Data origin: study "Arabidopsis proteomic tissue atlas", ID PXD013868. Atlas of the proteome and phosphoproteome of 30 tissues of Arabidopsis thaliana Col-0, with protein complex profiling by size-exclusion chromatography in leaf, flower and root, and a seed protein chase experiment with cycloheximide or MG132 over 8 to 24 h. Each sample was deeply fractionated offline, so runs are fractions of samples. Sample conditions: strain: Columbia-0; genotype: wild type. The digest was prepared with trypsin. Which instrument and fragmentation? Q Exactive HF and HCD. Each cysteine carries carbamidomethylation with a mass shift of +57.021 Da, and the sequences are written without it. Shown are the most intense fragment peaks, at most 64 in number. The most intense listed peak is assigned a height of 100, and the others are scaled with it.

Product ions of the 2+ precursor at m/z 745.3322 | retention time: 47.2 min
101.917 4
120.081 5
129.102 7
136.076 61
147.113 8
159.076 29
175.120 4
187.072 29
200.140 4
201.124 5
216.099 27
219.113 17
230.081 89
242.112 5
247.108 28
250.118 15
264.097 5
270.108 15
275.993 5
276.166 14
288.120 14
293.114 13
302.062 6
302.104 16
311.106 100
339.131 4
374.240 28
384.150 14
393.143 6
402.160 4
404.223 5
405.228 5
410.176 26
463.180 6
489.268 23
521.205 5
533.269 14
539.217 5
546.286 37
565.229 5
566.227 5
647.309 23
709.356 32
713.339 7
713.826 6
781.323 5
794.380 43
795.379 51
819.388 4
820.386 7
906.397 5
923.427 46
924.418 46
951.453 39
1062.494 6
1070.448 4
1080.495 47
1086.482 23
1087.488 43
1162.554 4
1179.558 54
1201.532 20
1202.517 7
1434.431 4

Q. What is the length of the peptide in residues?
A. It contains 13 residues.

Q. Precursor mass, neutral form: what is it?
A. Using (m/z − 1.00728) × 2, the mass is 1488.650 Da.

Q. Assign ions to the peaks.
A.
147.113	y1
374.240	y4
489.268	y5
546.286	y6
709.356	y7
951.453	y9
1080.495	y10
1179.558	y11
311.106	b2
410.176	b3
539.217	b4
781.323	b6
129.102	y1-H2O
820.386	y8-NH3
1062.494	y10-H2O
1162.554	y11-NH3
247.108	b2-CH4SO
521.205	b4-H2O
713.339	prec-CH4SO^2+
393.143	internal YGN[Deamidated]G
136.076	imm(Y)

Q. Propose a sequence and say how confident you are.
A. YM[Oxidation]VENQYGN[Deamidated]GGLK (high, 99%)

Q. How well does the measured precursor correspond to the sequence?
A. Theoretical m/z = 745.3350, thus error = -3.8 ppm.

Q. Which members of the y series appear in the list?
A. y1, y4, y5, y6, y7, y9, y10 and y11.

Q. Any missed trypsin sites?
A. None were missed.

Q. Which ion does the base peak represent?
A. m/z 311.106 is due to b2, that is, the first 2 residues (YM), charge 1+.